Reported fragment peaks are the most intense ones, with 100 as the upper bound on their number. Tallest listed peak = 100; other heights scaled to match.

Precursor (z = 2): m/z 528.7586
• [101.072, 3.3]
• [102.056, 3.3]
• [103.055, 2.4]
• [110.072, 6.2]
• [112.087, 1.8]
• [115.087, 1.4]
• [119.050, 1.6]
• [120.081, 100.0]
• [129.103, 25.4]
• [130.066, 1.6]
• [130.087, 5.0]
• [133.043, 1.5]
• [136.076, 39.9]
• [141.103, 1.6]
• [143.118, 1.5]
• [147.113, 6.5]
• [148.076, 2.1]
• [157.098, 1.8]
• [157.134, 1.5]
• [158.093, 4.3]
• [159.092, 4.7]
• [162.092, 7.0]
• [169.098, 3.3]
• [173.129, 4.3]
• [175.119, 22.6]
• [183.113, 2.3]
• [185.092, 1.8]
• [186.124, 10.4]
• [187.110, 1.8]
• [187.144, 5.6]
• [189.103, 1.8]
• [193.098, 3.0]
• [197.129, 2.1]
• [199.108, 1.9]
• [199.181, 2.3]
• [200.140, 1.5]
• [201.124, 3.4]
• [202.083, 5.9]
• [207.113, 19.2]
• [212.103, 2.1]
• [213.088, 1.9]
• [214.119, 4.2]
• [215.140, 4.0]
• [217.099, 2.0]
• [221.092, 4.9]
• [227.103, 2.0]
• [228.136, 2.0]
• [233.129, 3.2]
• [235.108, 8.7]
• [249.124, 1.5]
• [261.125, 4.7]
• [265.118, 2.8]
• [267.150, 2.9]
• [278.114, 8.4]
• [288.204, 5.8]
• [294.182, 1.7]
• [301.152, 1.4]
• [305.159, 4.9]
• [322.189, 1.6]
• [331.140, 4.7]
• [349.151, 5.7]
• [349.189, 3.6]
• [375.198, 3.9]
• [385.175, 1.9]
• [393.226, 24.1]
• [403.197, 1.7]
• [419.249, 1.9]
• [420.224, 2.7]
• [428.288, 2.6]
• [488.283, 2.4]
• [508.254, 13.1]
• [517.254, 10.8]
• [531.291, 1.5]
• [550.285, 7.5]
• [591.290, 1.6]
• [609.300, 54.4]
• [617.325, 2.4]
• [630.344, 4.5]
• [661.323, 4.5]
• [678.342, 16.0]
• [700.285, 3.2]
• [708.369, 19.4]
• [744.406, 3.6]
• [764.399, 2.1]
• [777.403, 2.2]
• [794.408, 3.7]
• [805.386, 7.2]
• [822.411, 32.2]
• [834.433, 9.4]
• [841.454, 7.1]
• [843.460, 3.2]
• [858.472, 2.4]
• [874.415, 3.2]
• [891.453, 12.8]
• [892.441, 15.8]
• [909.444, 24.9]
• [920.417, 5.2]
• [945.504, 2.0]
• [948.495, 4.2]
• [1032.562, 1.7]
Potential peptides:
1) FSNVTDAFR, probability 99%
Formula: C47H69N13O15
Precursor error: -0.9 ppm
Share of listed intensity explained: 53%
Backbone bonds with an ion: 8 of 8
From protein: Rib72 protein-like protein (Tb10.6k15.2920, Q38AJ5)
Position in protein: 534-542
Protein's organism: Trypanosoma brucei
Neutral mass: 1055.503 Da
Fragment assignments: 120.081 immonium F, 609.300 y_5, 822.411 y_7, 909.444 y_8, 393.226 y_3, 175.119 y_1, 708.369 y_6, 207.113 a_2, 508.254 y_4, 186.124 internal NV-CO, 235.108 b_2, 805.386 y_7-NH3, 202.083 internal SN, 349.151 b_3, 331.140 b_3-H2O, 173.129 internal VT-CO, 158.093 y_1-NH3, 214.119 internal NV, 201.124 internal VT, 183.113 internal VT-H2O, 217.099 b_2-H2O, 112.087 immonium R-NH3, 403.197 y_7-NH3 2+, 322.189 y_2, 591.290 y_5-H2O, 301.152 internal SNV

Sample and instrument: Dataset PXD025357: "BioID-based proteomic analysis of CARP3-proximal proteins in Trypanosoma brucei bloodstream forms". Species sampled: Trypanosoma brucei. Recorded for this sample: material: cells; time: bloodstream form. The sample was digested using trypsin. The instrument was Q Exactive. The peak lists were processed by MaxQuant, which moves fragments of known charge to their 1+ m/z.